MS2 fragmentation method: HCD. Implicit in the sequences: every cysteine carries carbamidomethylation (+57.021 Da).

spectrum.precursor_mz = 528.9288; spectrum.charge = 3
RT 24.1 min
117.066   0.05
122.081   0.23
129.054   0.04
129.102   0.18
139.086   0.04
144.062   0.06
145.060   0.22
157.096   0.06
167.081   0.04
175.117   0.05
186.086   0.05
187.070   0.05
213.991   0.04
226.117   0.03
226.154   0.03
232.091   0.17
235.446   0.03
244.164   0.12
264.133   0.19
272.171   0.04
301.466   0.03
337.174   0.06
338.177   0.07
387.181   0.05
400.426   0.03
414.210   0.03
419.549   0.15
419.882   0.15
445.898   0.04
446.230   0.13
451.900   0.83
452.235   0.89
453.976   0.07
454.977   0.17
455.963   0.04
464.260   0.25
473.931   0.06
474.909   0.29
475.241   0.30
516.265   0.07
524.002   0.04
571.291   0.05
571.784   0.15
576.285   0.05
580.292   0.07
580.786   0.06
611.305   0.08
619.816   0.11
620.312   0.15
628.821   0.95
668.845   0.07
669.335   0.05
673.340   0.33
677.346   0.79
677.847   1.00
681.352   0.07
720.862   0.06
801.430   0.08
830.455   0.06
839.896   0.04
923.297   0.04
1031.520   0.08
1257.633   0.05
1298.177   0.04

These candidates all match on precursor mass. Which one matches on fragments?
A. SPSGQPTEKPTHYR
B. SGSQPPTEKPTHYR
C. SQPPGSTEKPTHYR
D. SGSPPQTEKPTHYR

Result: D, SGSPPQTEKPTHYR.

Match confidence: almost certain, 99%
Peak identities:
117.066 a2
145.060 b2
175.117 y1
232.091 b3
337.174 y5 2+
338.177 y2
451.900 y11 3+
452.235 y11 3+ iso1
464.260 KPTH internal
475.241 y3
516.265 y8 2+
571.291 y9-H2O 2+
571.784 y9-NH3 2+
576.285 y4
580.292 y9 2+
619.816 y10-H2O 2+
620.312 y10-NH3 2+
628.821 y10 2+
673.340 y5
677.346 y11 2+
677.847 y11 2+ iso1
681.352 PPQTEK internal
720.862 y12 2+
801.430 y6
1031.520 y8